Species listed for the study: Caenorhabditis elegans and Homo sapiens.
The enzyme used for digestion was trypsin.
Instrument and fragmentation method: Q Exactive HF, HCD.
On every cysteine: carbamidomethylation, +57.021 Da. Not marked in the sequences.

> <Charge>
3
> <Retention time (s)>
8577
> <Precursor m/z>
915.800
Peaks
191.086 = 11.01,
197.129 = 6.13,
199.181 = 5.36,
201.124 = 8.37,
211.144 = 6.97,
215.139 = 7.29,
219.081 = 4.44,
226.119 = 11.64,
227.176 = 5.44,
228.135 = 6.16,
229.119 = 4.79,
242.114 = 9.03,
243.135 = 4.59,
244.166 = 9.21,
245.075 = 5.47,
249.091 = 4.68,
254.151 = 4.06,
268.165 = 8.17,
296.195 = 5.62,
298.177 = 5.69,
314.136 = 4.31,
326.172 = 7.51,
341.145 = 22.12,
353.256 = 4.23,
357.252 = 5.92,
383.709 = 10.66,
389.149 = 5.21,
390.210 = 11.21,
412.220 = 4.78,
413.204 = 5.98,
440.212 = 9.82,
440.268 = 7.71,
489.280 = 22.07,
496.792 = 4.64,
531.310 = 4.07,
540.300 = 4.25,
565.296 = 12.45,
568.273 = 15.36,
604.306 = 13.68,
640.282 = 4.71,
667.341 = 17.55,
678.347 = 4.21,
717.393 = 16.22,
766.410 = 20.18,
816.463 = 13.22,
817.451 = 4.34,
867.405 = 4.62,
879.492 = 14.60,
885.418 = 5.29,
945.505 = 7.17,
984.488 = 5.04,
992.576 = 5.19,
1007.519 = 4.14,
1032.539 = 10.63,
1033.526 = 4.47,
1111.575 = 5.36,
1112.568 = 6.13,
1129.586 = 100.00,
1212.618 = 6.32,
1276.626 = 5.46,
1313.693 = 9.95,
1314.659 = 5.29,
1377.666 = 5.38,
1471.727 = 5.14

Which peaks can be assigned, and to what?
390.21 (y3), 489.28 (y4), 604.31 (y5), 717.39 (y6), 816.46 (y7), 945.51 (y8), 1032.54 (y9), 1129.59 (y10), 565.30 (y10^2), 1276.63 (y11), 1377.67 (y12), 219.08 (b2), 885.42 (b8), 984.49 (b9), 1111.58 (y10-H2O), 1112.57 (y10-NH3), 640.28 (b6-H2O), 867.41 (b8-H2O), 191.09 (a2), 199.18 (int(LL-CO)), 201.12 (int(LS)), 226.12 (int(PQ)), 227.18 (int(LL)), 228.14 (int(VQ)), 229.12 (int(EV)), 249.09 (int(TM(ox))), 314.14 (int(PSE)), 341.15 (int(PQD)), 413.20 (int(PSEV)), 440.21 (int(PQDV)), 568.27 (int(PQDVQ)), 667.34 (int(PQDVQV))

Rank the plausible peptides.
SMPQDVQVVLLSATM(ox)PSEVLDVTNR
Assignment confidence: confident, 99%

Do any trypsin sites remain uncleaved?
None were missed.

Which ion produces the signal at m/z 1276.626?
For m/z 1276.626, the assignment is y11: the last 11 residues (MPSEVLDVTNR), charge 1+.

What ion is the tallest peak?
Peak m/z 1129.586 -> y10: the last 10 residues (PSEVLDVTNR), charge 1+.